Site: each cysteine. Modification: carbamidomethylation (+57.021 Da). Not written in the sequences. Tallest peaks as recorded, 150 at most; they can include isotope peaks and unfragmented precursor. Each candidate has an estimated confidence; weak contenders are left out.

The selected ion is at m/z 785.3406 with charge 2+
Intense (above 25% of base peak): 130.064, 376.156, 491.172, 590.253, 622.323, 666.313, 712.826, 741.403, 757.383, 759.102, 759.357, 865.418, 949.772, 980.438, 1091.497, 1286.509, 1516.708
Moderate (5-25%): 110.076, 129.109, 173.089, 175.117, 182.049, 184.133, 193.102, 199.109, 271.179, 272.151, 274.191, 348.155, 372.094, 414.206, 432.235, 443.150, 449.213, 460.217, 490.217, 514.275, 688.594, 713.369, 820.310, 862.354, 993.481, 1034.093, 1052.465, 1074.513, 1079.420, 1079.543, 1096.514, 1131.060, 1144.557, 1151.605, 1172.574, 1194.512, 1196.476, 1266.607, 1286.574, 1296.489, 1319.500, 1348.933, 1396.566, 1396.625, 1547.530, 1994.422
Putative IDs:
1. LDM[+15.9949]DVDGADNSFVR: strong, 90%
Mods: oxidation on M3 | Molecular formula: C64H100N18O26S | Calculated monoisotopic mass: 1568.6777 Da | Precursor error: -7.0 ppm | Intensity explained: 28% | Cleavages seen: 7 of 13 | Neutral mass: 1568.667 Da | Residues whose order the peaks leave open: L1-M3, G7-D9, N10-F12
Identified fragments: 175.117 = y1; 274.191 = y2; 348.155 = a3; 376.156 = b3; 491.172 = b4; 590.253 = b5; 622.323 = y5; 865.418 = y8; 980.438 = y9; 1194.512 = y11; 1296.489 = b12

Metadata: Recorded for this sample: organism: Hordeum vulgare; strain: Golden Promise; material: embryo; extract: phosphopeptide enrichment (HAMMOC, titania). Proteins were proteolysed with trypsin. For these measurements the instrument was TripleTOF 5600.